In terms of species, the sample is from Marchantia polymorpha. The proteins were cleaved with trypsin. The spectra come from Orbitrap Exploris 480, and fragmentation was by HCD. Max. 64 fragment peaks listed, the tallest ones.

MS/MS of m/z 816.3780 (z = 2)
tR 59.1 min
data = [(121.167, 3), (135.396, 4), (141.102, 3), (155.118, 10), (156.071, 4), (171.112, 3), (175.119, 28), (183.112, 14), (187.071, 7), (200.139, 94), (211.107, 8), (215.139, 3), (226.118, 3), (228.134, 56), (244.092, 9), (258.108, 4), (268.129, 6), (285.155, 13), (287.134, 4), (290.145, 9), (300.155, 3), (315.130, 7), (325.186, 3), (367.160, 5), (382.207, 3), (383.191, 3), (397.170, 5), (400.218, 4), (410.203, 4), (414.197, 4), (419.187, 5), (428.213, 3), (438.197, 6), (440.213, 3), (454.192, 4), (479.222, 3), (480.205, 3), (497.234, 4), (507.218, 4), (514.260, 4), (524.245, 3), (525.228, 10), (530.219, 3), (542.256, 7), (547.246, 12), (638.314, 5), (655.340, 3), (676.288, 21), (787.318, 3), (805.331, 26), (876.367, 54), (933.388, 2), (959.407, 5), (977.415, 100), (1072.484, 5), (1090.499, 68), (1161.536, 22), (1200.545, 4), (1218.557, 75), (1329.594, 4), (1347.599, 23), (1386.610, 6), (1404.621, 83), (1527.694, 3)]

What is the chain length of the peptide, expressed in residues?
It has 15 residues.

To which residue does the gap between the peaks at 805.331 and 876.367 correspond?
Gap 71.036: alanine (A), residue mass 71.037.

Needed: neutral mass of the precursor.
1630.741 Da [(m/z − 1.00728) × 2].

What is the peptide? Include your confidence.
* NLGEGALTAEEQEDR - 99%

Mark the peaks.
y8 = 977.415, a2 = 200.139, y13 = 1404.621, y11 = 1218.557, y9 = 1090.499, b2 = 228.134, y7 = 876.367, y1 = 175.119, y6 = 805.331, y12 = 1347.599, y10 = 1161.536, y5 = 676.288, b3 = 285.155, y4 = 547.246, b6-NH3 = 525.228, y2 = 290.145, internal GEG = 244.092, b2-NH3 = 211.107, internal GEGA = 315.130, internal GE = 187.071, b6 = 542.256, b3-NH3 = 268.129, y13-H2O = 1386.610, b7-NH3 = 638.314, y9-H2O = 1072.484, y3 = 419.187, y8-H2O = 959.407, b4-NH3 = 397.170, a6 = 514.260, internal EQ = 258.108, y11-H2O = 1200.545, b5-NH3 = 454.192, b4 = 414.197, y12-H2O = 1329.594, internal LGE = 300.155, b6-H2O = 524.245, y8-H2O^2 = 480.205, b7 = 655.340, y6-H2O = 787.318, internal LT = 215.139, internal LG = 171.112, y4-NH3 = 530.219

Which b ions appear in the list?
b2, b3, b4, b6 and b7.

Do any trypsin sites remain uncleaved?
None present.

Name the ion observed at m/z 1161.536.
The signal at m/z 1161.536 corresponds to y10, namely the last 10 residues (ALTAEEQEDR), charge 1+.

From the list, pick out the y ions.
y1, y2, y3, y4, y5, y6, y7, y8, y9, y10, y11, y12 and y13.